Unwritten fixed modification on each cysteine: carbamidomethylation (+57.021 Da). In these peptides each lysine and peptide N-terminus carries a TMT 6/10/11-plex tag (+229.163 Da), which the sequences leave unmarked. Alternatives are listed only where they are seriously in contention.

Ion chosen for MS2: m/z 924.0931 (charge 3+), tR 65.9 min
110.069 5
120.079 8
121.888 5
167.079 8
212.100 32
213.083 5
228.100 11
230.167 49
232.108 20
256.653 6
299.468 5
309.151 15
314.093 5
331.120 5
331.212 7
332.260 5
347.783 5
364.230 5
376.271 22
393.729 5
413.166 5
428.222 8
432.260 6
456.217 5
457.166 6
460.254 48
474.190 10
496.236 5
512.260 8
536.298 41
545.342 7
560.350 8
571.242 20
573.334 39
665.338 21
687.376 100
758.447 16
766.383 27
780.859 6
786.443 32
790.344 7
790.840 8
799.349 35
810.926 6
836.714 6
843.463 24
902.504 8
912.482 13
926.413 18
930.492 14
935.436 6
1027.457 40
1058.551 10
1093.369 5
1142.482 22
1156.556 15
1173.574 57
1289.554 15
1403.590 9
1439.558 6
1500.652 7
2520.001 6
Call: TELNVGSQDPPNFN[+0.9840]TCTECK
Certainty: secure
Elemental formula: C110[13C]8H186N28[15N]2O42S2
Calculated mass: 2769.2991 Da
Mass error: -15.0 ppm
Share of listed intensity explained: 83%
Backbone bonds with an ion: 19 of 19
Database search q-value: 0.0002
Species: Mus musculus
Neutral mass: 2769.257 Da
Order not shown by the fragments: none
Ions assigned: 120.079 [immonium F]; 212.100 [internal PN]; 213.083 [internal DP]; 230.167 [tag ion]; 309.151 [internal PPN]; 331.120 [internal SQD]; 331.212 [b1]; 376.271 [y1]; 432.260 [a2]; 456.217 [internal PPNF]; 460.254 [b2]; 474.190 [internal PNFN[+0.9840]]; 536.298 [y2]; 545.342 [a3]; 571.242 [internal PPNFN[+0.9840]]; 573.334 [b3]; 665.338 [y3]; 687.376 [b4]; 758.447 [a5]; 766.383 [y4]; 786.443 [b5]; 790.344 [y11-H2O 2+]; 790.840 [y11-NH3 2+]; 799.349 [y11 2+]; 843.463 [b6]; 902.504 [a7]; 912.482 [b7-H2O]; 926.413 [y5]; 930.492 [b7]; 1027.457 [y6]; 1058.551 [b8]; 1142.482 [y7]; 1156.556 [b9-NH3]; 1173.574 [b9]; 1289.554 [y8]; 1403.590 [y9]; 1500.652 [y10]

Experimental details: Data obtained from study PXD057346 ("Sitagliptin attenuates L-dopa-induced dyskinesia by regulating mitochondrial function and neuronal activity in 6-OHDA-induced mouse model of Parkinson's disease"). This one is from Mus musculus. Sample conditions: run type: fraction series; material: striatum; mixed conditions: vehicle + L-dopa and sitagliptin + L-dopa; fraction: fraction 07. Peptides were generated by digestion with trypsin. How were the spectra acquired? On Orbitrap Exploris 240, using HCD.